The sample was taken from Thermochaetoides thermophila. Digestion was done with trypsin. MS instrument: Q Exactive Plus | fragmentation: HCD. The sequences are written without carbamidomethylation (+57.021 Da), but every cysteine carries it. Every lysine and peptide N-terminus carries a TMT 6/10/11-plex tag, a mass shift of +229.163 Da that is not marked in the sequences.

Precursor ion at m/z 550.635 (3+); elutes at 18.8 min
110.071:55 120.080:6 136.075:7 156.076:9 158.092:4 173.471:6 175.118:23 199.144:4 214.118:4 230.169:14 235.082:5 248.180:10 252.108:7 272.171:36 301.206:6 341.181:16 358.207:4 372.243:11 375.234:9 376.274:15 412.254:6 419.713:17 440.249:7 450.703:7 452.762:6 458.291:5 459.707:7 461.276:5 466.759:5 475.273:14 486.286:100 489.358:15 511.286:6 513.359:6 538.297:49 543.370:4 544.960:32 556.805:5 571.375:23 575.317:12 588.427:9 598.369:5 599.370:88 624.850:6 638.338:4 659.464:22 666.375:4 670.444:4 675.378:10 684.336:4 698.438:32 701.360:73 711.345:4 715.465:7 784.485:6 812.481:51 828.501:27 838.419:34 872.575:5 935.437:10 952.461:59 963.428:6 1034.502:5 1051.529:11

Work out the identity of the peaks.
110.071: imm. H
136.075: imm. Y
158.092: y1-NH3+
175.118: y1+
214.118: int(VN)
230.169: tag ion
252.108: int(NH)
301.206: b1+
358.207: y3-NH3+
372.243: b2+
375.234: y3+
419.713: y6++
458.291: a3+
466.759: b7-NH3++
475.273: b7++
486.286: b3+
538.297: y4+
544.960: parent-NH3+++
556.805: b8++
571.375: a4+
599.370: b4+
638.338: b9++
670.444: a5+
684.336: y5-NH3+
698.438: b5+
701.360: y5+
784.485: a6+
812.481: b6+
838.419: y6+
935.437: y7-NH3+
952.461: y7+
1034.502: y8-NH3+
1051.529: y8+

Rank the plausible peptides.
1. AANIVNHYYSIR (very strong)

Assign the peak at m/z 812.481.
The ion b6+ accounts for m/z 812.481: the first 6 residues (AANIVN), charge 1+.

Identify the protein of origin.
UDP-N-acetylglucosamine diphosphorylase (CTHT_0058610, G0SCW5, Chaetomium thermophilum), residues 335 to 346.